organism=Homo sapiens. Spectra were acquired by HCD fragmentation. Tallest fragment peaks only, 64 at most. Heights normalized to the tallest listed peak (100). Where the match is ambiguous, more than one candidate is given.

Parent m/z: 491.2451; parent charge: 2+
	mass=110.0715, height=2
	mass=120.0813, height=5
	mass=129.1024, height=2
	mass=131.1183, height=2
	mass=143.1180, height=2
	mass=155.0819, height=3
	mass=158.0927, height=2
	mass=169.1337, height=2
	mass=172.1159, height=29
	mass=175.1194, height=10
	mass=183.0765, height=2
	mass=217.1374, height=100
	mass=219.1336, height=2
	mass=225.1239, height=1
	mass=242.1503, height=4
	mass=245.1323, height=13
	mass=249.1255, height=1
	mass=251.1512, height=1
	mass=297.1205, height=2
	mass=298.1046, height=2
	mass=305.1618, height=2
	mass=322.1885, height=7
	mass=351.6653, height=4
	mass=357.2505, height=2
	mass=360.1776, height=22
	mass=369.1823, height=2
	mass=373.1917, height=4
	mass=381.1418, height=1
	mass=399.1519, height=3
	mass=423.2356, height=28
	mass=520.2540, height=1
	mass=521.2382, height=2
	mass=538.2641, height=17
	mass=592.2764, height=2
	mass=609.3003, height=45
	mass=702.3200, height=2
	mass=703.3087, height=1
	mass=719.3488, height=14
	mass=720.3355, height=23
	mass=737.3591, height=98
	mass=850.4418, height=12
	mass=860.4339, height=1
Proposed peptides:
* MIQADTFR: 99%
Formula: C42H68N12O13S
Monoisotopic mass: 980.4750 Da
Share of listed intensity explained: 86%
From protein: Leucine-rich repeat-containing protein 4 (LRRC4, Q9HBW1)
Location: 89-96
Species: Homo sapiens
Ions assigned: imm(F) at 120.08, y1-NH3 at 158.09, y1 at 175.12, a2 at 217.14, int IQ at 242.15, b2 at 245.13, int TF at 249.13, y2-NH3 at 305.16, y2 at 322.19, y6-H2O 2+ at 360.18, y6 2+ at 369.18, b3 at 373.19, y3 at 423.24, y4-H2O at 520.25, y4-NH3 at 521.24, y4 at 538.26, y5-NH3 at 592.28, y5 at 609.30, y6-H2O at 719.35, y6-NH3 at 720.34, y6 at 737.36, y7 at 850.44